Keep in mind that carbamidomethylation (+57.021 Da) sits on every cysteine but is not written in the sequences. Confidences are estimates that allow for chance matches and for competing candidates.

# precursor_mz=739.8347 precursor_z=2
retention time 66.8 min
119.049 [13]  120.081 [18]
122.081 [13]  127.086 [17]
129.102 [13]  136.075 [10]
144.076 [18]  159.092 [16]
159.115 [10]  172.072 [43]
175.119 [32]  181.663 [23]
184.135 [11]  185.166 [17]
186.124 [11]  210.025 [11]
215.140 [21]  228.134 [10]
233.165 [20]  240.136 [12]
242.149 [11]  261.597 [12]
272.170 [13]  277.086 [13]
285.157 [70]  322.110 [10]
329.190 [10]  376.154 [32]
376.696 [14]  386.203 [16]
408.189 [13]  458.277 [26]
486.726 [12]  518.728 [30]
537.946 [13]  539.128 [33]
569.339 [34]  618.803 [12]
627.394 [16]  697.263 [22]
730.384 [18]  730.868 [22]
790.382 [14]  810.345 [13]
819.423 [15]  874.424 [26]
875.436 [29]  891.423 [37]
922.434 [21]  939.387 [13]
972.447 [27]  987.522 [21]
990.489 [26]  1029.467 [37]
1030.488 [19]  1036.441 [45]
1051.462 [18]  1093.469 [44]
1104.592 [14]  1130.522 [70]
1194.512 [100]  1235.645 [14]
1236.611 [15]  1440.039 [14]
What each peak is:
y1 +R: 175.119
y5: 697.263
y6 +L: 810.345
y7 +E: 939.387
y8 +P: 1036.441
y8^2: 518.728
y9 +G: 1093.469
y10 +T: 1194.512
b2 +NG: 172.072
b3 +I: 285.157
b4 +T: 386.203
y8-64: 972.447
y8-64^2: 486.726
y9-64: 1029.467
a2: 144.076
internal LM[+15.9949]D: 376.154
Assignment: NGITGPELM[+15.9949]DEMR - 0.50 / NGITGPELMDEM[+15.9949]R - 0.50
Organism: Mycobacterium tuberculosis; Observed mass: 1477.655 Da

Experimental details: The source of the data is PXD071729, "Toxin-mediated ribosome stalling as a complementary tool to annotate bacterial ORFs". The sample was prepared from Mycobacterium tuberculosis H37Rv. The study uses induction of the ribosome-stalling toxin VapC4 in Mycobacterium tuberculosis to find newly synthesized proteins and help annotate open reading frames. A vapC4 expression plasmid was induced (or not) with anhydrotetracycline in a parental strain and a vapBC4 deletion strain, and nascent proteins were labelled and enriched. Digestion was done with trypsin. Instrument | Orbitrap Eclipse.